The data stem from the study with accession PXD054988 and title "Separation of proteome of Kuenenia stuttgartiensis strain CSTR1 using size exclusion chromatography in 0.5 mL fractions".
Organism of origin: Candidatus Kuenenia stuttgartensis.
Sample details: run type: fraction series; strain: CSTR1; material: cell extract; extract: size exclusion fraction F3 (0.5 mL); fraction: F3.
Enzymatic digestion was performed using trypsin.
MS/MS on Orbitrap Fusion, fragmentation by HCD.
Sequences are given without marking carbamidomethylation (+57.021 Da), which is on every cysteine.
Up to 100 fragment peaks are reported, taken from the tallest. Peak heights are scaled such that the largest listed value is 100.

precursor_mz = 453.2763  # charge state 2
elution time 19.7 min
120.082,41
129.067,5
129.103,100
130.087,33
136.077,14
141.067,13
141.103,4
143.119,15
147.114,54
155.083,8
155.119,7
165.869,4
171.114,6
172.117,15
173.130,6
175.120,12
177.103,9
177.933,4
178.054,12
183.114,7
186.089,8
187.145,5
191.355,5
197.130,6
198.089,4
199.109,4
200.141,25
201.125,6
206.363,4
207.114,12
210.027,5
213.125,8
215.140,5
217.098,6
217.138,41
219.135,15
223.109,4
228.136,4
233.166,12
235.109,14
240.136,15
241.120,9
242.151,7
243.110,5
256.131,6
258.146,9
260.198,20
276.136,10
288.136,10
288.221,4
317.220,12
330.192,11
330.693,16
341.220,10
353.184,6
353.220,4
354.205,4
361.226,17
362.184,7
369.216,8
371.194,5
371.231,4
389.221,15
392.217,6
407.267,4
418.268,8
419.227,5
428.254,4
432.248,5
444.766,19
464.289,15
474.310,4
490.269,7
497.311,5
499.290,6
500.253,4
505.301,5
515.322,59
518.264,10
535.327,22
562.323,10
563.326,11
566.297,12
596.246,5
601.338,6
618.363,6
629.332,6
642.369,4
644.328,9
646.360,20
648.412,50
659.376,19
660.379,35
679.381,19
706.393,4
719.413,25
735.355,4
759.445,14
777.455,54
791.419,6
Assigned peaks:
147.114 y1 +K
260.198 y2 +I
407.267 y3 +F
464.289 y4 +G
535.327 y5 +A
648.412 y6 +L
777.455 y7 +E
258.146 b2 +KE
371.231 b3 +L
499.290 b5 +AG
646.360 b6 +F
759.445 b7 +I
129.103 y1-H2O
130.087 y1-NH3
240.136 b2-H2O
241.120 b2-NH3
353.220 b3-H2O
354.205 b3-NH3
213.125 b4-NH3^2+
629.332 b6-NH3
618.363 a6
444.766 precursor-NH3^2+
242.151 int(LAG)
276.136 int(AGF)
371.194 int(ELAG)
389.221 int(LAGF)
120.082 immonium F
Sequences that fit: {"KELAGFIK": "confident"}
PTMs: none
Formula: C43H72N10O11
Monoisotopic mass: 904.5382 Da
Precursor error: -0.2 ppm
Intensity explained: 43%
Bonds covered: 7 of 7
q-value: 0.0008
Precursor neutral mass: 904.538 Da